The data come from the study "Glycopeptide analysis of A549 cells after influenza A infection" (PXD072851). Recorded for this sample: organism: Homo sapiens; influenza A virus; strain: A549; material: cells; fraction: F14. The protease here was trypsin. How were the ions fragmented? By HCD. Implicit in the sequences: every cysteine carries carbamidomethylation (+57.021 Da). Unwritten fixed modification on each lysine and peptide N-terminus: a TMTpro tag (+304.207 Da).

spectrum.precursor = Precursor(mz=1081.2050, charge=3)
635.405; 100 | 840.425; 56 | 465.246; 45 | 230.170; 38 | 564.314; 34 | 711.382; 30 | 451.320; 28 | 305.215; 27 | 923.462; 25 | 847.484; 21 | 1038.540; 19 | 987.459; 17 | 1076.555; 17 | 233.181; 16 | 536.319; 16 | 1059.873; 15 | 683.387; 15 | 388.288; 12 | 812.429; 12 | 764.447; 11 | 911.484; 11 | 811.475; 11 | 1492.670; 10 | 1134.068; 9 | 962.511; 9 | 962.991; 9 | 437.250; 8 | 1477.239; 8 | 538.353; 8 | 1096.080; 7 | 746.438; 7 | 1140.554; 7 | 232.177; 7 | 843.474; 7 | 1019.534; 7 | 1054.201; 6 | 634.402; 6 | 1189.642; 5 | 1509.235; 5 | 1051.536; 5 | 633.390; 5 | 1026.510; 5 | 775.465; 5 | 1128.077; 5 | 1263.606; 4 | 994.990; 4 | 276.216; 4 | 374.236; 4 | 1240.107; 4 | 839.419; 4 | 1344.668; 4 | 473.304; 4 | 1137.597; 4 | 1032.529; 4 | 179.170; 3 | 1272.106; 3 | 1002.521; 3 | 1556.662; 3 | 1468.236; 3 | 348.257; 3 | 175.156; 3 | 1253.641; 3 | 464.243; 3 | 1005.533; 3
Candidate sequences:
* CVFEM[Oxidation]PNENDKLNDM[Oxidation]EPSK | 99%
Formula: C119[13C]21H224N28[15N]6O46S3 | Precursor mass error: +0.3 ppm | Cleavages seen: 14 of 18 | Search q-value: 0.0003 | Source protein: Vesicle-associated membrane protein-associated protein A (VAPA, Q9P0L0) | Species: Homo sapiens | Order not shown by the fragments: P6-D10
Ion assignments:
- 451.32: y1
- 538.35: y2
- 635.41: y3
- 764.45: y4
- 911.48: y5
- 1026.51: y6
- 1140.55: y7
- 1253.64: y8
- 843.47: y9++
- 1128.08: y14++
- 465.25: b1
- 564.31: b2
- 711.38: b3
- 840.43: b4
- 987.46: b5
- 1556.66: b10
- 994.99: b11++
- 1051.54: b12++
- 746.44: y4-H2O
- 847.48: y5-CH4SO
- 962.51: y6-CH4SO
- 1076.56: y7-CH4SO
- 1189.64: y8-CH4SO
- 811.48: y9-CH4SO++
- 1096.08: y14-CH4SO++
- 923.46: b5-CH4SO
- 1263.61: b8-CH4SO
- 1492.67: b10-CH4SO
- 437.25: a1
- 536.32: a2
- 683.39: a3
- 812.43: a4
- 1059.87: precursor-CH4SO+++
- 775.47: internal-NDKL
- 1002.52: internal-PNENDK
- 305.22: intact tag